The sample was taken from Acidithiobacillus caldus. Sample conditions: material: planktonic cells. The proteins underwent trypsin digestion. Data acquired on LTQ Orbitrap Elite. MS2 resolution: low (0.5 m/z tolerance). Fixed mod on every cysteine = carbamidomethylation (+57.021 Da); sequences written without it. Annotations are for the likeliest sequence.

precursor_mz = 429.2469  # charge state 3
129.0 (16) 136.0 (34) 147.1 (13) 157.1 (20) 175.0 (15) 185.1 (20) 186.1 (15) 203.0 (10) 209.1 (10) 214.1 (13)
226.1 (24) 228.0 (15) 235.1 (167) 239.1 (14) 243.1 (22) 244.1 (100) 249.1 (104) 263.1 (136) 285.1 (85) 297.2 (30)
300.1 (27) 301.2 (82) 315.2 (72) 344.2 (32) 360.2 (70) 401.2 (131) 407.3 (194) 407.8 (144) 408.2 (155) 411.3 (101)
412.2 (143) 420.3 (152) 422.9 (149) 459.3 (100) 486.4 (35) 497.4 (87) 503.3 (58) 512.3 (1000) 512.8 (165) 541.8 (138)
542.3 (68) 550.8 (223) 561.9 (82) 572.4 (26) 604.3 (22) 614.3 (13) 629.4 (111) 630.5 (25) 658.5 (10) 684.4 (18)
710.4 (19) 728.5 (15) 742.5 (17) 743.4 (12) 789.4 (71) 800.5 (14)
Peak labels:
* 301.2 = y_3 +PGK
* 497.4 = y_5 +PV
* 249.1 = y_5++
* 285.1 = y_6++ +A
* 512.3 = y_10++
* 263.1 = b_2 +YV
* 789.4 = b_7
* 541.8 = b_10++ +PVP
* 503.3 = y_10-H2O++
* 235.1 = a_2
Likeliest peptide: YVLRADAPVPGK [99%]
PTMs: none
Molecular formula: C59H96N16O16
Calculated monoisotopic mass: 1284.7190 Da
Error: -0.1 ppm
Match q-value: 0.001
From protein: Dihydroxyacetone kinase subunit DhaK (BAE27_12110, A0A1E7YKD3)
Species: Acidithiobacillus caldus